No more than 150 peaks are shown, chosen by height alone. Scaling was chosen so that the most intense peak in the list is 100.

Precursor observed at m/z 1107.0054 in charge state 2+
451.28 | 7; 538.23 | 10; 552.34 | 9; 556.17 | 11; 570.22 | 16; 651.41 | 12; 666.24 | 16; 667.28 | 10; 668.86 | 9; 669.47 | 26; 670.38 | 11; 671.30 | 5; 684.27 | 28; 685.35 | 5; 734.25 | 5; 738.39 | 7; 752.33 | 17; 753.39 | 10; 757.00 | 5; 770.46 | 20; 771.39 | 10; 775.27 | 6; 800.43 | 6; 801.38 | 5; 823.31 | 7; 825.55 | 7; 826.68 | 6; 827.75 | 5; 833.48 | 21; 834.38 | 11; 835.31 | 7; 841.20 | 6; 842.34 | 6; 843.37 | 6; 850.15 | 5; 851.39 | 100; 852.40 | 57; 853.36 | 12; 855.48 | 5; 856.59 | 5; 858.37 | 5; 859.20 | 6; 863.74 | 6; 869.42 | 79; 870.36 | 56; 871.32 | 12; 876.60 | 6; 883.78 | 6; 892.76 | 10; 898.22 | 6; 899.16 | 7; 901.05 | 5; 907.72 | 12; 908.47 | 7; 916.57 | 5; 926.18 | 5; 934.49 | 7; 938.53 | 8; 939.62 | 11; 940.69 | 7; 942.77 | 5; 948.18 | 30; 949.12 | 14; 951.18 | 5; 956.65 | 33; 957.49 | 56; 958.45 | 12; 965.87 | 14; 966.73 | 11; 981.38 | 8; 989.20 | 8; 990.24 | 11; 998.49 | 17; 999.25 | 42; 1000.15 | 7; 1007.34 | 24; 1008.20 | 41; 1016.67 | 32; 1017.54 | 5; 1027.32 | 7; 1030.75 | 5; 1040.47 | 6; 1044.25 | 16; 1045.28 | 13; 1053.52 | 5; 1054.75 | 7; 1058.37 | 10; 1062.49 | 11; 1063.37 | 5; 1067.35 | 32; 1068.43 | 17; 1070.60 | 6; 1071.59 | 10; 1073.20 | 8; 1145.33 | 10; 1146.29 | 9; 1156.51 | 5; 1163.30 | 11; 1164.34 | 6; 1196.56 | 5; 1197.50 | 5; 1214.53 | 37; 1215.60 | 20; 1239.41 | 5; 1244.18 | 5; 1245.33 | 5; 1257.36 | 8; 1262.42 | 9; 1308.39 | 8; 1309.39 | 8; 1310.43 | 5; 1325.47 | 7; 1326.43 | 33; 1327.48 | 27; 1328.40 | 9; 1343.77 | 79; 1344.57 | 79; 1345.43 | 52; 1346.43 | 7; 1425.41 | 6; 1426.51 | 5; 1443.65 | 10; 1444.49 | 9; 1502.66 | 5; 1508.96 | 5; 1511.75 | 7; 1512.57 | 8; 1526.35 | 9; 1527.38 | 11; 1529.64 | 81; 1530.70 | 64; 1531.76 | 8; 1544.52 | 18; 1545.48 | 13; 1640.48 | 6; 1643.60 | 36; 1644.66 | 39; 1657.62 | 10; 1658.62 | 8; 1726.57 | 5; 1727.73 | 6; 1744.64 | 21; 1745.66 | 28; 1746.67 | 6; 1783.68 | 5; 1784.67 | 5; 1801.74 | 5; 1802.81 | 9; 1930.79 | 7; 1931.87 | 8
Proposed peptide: FAHSILTVSEEEWNTGETY
Certainty: 99%
Could also be: none found
Modified residues: none
Calculated mass: 2211.9960 Da
Mass error: +0.1 ppm
Matched intensity: 48%
Bonds covered: 13 of 18
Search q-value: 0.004
Species: Homo sapiens
Precursor neutral mass: 2211.996 Da
Order taken from the database: F1-I5
Interpreted peaks:
538.23 → b5-H2O
556.17 → b5
570.22 → y5
651.41 → b6-H2O
666.24 → y6-H2O
669.47 → b6
670.38 → b6 isotope
684.27 → y6
685.35 → y6 isotope
752.33 → b7-H2O
753.39 → b7-H2O isotope
770.46 → b7
771.39 → b7 isotope
851.39 → b8-H2O
852.40 → b8-H2O isotope
869.42 → b8
938.53 → b9-H2O
956.65 → b9
981.38 → y8-H2O
999.25 → y8
1000.15 → y8 isotope
1016.67 → b18²⁺
1196.56 → b11-H2O
1214.53 → b11
1215.60 → b11 isotope
1239.41 → y10-H2O
1257.36 → y10
1343.77 → b12
1443.65 → y12
1444.49 → y12 isotope
1511.75 → b13-H2O
1529.64 → b13
1530.70 → b13 isotope
1544.52 → y13
1545.48 → y13 isotope
1643.60 → b14
1644.66 → b14 isotope
1657.62 → y14
1658.62 → y14 isotope
1727.73 → b15-NH3
1744.64 → b15
1745.66 → b15 isotope
1783.68 → b16-H2O
1801.74 → b16
1930.79 → b17
1931.87 → b17 isotope

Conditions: The sample derives from Homo sapiens. Conditions of this sample: material: plasma; extract: pull-down eluate, SDS-PAGE gel band, trypsin and chymotrypsin in-gel digest; fraction: gel spot 28. Proteins were proteolysed with chymotrypsin. Mass spectrometer: LTQ Orbitrap. Fragmentation method: CID. Expect fragment mass errors of up to 0.5 m/z.